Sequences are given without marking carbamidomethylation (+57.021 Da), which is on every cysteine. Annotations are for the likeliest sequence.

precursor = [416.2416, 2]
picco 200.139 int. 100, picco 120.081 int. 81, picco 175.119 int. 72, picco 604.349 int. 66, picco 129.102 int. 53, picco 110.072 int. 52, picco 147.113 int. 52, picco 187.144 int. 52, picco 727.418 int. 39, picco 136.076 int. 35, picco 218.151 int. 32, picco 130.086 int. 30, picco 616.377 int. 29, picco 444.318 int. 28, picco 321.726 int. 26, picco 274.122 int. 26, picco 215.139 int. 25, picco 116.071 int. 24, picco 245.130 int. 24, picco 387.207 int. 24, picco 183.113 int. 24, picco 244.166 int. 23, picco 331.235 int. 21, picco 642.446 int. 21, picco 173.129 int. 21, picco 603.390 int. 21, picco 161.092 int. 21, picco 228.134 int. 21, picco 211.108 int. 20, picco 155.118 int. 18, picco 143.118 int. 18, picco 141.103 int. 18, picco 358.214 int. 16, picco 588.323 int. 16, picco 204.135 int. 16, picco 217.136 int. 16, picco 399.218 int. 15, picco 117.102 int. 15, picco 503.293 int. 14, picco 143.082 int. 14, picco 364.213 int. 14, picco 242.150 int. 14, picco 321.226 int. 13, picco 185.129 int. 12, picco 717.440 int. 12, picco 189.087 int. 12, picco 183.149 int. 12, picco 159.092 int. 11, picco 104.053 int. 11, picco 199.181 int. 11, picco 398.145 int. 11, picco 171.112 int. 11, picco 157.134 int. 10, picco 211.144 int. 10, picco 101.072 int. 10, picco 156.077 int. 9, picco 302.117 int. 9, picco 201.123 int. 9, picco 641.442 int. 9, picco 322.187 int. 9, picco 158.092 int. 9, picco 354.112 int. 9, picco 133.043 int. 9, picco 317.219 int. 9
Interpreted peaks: y1 147.113 | y2 218.151 | y3 331.235 | y4 444.318 | y5 604.349 | y6 717.440 | b2 228.134 | y1-18 129.102 | y1-17 130.086 | y2-17 201.123 | b2-17 211.108 | a2 200.139 | internal LCL 387.207 | imm. C(cam) 133.043
Candidates:
1. NLCLLAK - almost certain, 99%
Modified residues: only the fixed ones
Theoretical neutral mass: 830.4684 Da
Mass error: +0.3 ppm
Share of listed intensity explained: 32%
Measured neutral mass: 830.469 Da
Residues whose order the peaks leave open: none

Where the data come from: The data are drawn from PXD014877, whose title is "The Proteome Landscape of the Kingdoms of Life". A survey of the proteomes of about 100 taxonomically diverse organisms from all kingdoms of life (bacteria, archaea, protists, fungi, plants, animals), measured with one standardized workflow using a microstructured chromatography column. Eukaryotic digests were split into 8 high-pH reversed-phase fractions, while prokaryotes were measured as single runs. The data are used to compare proteome composition across species and to train peptide property prediction. Automated in-StageTip (PreOmics iST) lysis, reduction and alkylation at 95 °C, trypsin/LysC digestion; eukaryotic peptides fractionated into 8 high-pH reversed-phase fractions; nanoLC on uPAC micropillar columns, label-free DDA on Q Exactive HF-X. Protein digestion was performed with trypsin. Fragmentation technique: HCD.